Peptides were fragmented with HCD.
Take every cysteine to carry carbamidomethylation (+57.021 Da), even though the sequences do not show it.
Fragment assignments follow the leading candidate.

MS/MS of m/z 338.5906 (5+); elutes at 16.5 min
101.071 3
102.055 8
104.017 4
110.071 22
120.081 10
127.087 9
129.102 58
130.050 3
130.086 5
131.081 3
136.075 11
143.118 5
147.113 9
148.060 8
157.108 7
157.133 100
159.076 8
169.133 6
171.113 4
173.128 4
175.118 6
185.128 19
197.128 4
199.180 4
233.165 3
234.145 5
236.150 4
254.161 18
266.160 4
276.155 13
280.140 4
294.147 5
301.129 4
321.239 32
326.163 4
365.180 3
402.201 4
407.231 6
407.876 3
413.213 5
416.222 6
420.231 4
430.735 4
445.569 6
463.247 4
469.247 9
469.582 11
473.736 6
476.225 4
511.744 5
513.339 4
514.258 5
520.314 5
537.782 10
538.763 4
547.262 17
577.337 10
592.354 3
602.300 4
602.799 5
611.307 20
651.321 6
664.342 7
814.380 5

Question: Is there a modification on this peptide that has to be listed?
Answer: Modifications to report: none.

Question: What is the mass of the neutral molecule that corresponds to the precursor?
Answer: Take the m/z, subtract 1.00728, multiply what remains by 5, and you get 1687.917 Da.

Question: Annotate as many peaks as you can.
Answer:
y1 148.06
y2 276.16
y3 413.21
y4 514.26
y5 651.32
y5++ 326.16
y6 814.38
y7++ 476.23
y8++ 511.74
y9++ 547.26
y9+++ 365.18
y10++ 611.31
y10+++ 407.88
y11+++ 445.57
y12+++ 469.25
b2 171.11
y1-H2O 130.05
y10-H2O++ 602.30
y10-NH3++ 602.80
a2 143.12
internal AAH 280.14
immonium E 102.06
immonium H 110.07
immonium Y 136.08
y12+++ iso1 469.58

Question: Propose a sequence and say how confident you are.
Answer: VAIALKAAHYHTHKE (near certain)